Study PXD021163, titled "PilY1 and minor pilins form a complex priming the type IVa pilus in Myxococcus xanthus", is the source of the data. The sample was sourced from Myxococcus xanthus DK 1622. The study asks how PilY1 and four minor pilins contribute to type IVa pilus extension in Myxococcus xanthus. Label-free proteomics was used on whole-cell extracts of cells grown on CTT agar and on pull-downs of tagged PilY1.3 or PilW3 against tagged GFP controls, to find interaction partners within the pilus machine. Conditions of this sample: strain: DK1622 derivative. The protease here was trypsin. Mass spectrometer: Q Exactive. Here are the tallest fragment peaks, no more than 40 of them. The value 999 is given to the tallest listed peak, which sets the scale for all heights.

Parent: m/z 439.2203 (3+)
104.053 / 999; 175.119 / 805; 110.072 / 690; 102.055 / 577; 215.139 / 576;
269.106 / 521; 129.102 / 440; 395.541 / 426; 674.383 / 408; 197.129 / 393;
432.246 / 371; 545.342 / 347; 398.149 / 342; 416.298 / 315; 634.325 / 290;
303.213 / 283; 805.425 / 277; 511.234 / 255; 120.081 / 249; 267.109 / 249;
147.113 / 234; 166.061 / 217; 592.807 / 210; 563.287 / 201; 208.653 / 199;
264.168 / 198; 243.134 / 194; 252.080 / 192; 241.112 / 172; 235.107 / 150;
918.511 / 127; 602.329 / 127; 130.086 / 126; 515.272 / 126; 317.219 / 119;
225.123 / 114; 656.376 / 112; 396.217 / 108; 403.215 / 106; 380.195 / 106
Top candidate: MHELMEELKR - 0.99
Modified residues: none; Intensity explained: 66%; Bond coverage: 9 of 9; Taxon: Myxococcus xanthus
Peak labels:
y1	175.119
y2	303.213
y3	416.298
y3^2	208.653
y4	545.342
y5	674.383
y6	805.425
y6^2	403.215
y7	918.511
y9^2	592.807
y9^3	395.541
b2	269.106
b3	398.149
b4	511.234
y4-18^2	264.168
y5-18	656.376
y8-18^2	515.272
a2	241.112
HE internal	267.109
HEL internal	380.195
immonium E	102.055
immonium M	104.053
immonium H	110.072
Likely also present: ELAMDGIK [z=2] - y1 147.113, b2 243.134, y3 317.219, y4 432.246, y5 563.287, y6 634.325